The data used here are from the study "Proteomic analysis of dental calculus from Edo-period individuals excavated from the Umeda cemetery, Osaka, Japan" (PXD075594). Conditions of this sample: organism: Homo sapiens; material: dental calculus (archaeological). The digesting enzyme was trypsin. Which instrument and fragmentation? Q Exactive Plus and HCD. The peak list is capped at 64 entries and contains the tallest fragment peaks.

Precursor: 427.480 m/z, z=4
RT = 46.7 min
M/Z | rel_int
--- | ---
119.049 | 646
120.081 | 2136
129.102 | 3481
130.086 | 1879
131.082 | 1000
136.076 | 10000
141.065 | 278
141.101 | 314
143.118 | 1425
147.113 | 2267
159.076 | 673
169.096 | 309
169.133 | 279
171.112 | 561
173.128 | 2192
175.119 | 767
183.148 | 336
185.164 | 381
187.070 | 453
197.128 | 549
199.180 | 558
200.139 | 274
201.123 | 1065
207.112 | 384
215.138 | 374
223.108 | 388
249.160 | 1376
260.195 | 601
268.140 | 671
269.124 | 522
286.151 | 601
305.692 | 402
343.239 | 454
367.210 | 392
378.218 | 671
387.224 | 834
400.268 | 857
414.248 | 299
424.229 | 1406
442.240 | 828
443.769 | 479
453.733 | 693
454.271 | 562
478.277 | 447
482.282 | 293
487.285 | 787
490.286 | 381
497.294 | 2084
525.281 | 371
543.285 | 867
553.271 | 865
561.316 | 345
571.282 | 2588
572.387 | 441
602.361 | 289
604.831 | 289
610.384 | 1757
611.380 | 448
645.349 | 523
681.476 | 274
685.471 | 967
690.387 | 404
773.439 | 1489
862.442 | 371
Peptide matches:
1) ERVGEYSLYIGRHK: 0.99
Modifications: none
Explained intensity: 65%
Cleavages seen: 9 of 13
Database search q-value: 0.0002
Order not fixed by the main ion series: E1-R2, V3-G4, G11-H13
Matched peaks: 129.10 y1-H2O; 130.09 y1-NH3; 136.08 imm Y; 143.12 int(IG-CO); 147.11 y1; 159.08 int(GE-CO); 171.11 int(IG); 173.13 int(SL-CO); 187.07 int(GE); 201.12 int(SL); 268.14 b2-H2O; 269.12 b2-NH3; 286.15 b2; 305.69 y5^2; 367.21 b3-H2O; 387.22 y6^2; 414.25 a4; 424.23 b4-H2O; 442.24 b4; 443.77 y7^2; 478.28 y8-H2O^2; 487.29 y8^2; 497.29 y4; 543.29 a5; 553.27 b5-H2O; 571.28 b5; 773.44 y6